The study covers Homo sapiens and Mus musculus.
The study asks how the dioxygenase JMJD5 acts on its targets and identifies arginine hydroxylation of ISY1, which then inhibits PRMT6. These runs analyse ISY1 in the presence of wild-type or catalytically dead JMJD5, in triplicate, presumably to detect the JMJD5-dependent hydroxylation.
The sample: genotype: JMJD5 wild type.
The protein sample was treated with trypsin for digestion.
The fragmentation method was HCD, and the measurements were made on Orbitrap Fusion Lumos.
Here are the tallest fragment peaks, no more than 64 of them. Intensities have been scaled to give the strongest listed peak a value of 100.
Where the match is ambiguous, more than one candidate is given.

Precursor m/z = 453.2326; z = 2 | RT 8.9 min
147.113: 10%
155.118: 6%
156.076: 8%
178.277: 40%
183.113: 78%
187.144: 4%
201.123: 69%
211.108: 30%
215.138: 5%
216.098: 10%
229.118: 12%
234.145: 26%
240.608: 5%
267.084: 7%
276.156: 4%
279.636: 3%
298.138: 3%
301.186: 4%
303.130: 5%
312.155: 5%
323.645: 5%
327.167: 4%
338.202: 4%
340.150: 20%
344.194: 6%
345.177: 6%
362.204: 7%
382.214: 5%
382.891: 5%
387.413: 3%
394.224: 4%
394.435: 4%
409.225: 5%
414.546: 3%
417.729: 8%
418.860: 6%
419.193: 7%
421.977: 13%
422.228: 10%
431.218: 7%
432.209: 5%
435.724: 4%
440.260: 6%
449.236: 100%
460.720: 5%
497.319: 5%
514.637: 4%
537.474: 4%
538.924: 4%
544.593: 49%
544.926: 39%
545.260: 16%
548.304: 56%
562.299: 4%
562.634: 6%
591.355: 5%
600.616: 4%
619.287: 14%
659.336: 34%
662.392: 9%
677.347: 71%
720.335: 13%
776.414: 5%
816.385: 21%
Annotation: 147.113 (y1 +K), 234.145 (y2 +S), 362.204 (y3 +Q), 449.236 (y4 +S), 548.304 (y5 +V), 677.347 (y6 +E), 776.414 (y7 +V), 229.118 (b2 +EV), 344.194 (y3-H2O), 345.177 (y3-NH3), 432.209 (y4-NH3), 659.336 (y6-H2O), 211.108 (b2-H2O), 340.150 (b3-H2O), 201.123 (a2), 216.098 (SQ internal), 303.130 (SQS internal)
Candidates, best first:
1. EVEVSQSK - high
Modifications: none | Elemental formula: C37H64N10O16 | Calculated mass: 904.4502 Da | Cleavages seen: 7 of 7 | Source protein: Centlein (CNTLN, Q9NXG0) | Residues: 295-302 | Species: Homo sapiens | Order not shown by the fragments: none